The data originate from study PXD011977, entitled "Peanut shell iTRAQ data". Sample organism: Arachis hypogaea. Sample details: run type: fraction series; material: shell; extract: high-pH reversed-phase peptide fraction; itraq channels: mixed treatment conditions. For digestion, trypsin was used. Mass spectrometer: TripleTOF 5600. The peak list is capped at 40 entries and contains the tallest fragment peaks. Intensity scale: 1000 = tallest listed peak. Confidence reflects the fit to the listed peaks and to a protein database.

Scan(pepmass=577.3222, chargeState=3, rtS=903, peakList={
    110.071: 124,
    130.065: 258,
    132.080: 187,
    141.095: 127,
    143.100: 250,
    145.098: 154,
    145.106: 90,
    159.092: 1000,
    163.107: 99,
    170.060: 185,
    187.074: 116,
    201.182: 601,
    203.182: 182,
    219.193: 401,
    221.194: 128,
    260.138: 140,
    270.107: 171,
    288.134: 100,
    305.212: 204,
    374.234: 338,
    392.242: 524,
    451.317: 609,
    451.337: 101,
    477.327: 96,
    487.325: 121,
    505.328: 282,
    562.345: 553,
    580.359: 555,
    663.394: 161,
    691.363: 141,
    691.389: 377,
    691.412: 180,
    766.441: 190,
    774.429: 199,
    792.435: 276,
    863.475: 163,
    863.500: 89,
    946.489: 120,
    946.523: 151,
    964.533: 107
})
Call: (itraq8)-SIGETATWEK(itraq8) (prob. 65%); or (itraq8)-SLGETATWEK(itraq8) (prob. 35%)
Peaks accounted for (best match):
ion	m/z
y1	451.317
y2	580.359
y3	766.441
b1	392.242
b2	505.328
b3	562.345
b4	691.389
b5	792.435
b6	863.475
b7	964.533
b2-18	487.325
b5-18	774.429
b7-18	946.523
a2	477.327
a4	663.394
int TW-28	260.138
int TW	288.134
imm W	159.092
tag ion	305.212